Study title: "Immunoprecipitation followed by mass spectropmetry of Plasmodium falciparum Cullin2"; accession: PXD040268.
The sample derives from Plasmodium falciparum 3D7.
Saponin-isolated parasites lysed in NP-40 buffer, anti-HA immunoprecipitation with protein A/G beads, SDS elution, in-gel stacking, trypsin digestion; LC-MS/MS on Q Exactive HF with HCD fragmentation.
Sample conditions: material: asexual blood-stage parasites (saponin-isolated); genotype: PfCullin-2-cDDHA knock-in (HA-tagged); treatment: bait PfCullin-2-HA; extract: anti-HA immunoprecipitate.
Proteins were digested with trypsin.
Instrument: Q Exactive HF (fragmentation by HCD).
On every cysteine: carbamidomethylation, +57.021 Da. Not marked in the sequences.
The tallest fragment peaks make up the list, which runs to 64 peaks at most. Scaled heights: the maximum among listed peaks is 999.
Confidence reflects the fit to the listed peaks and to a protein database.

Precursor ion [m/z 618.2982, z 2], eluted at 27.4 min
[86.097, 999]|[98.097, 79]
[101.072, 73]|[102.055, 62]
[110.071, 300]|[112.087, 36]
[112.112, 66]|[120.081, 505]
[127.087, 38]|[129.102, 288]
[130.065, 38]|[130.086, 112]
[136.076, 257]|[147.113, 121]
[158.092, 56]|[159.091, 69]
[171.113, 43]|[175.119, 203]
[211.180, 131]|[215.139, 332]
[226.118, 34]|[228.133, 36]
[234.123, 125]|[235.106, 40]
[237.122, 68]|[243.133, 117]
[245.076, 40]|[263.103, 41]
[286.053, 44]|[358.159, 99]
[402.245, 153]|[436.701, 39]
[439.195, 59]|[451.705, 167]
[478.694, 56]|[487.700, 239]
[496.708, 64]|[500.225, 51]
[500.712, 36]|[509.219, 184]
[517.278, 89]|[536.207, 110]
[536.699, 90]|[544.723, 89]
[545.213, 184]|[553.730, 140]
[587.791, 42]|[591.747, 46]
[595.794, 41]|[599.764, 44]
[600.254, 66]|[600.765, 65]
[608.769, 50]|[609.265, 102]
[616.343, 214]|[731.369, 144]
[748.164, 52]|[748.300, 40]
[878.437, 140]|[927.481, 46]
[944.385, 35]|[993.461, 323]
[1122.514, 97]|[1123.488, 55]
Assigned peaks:
y1 +R: 175.119
y3 +NI: 402.245
y4 +D: 517.278
y5 +V: 616.343
y6 +D: 731.369
y7 +F: 878.437
y8 +D: 993.461
y9 +E: 1122.514
b2 +IE: 243.133
b3 +D: 358.159
y1-NH3: 158.092
a2: 215.139
internal NI: 228.133
internal DF-CO: 235.106
internal ED: 245.076
internal DF: 263.103
Imm-L/I: 86.097
Imm-E: 102.055
Imm-R-NH3: 112.087
Imm-F: 120.081
Possible peptides:
1. IEDFDVDNIR | very high, 99%
Chemical formula: C53H82N14O20 | Calculated mass: 1234.5830 Da | Error: -0.9 ppm | Intensity explained: 48% | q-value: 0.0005 | Taxon: Plasmodium falciparum | Precursor neutral mass: 1234.582 Da | Residues the ladder does not order: N8-I9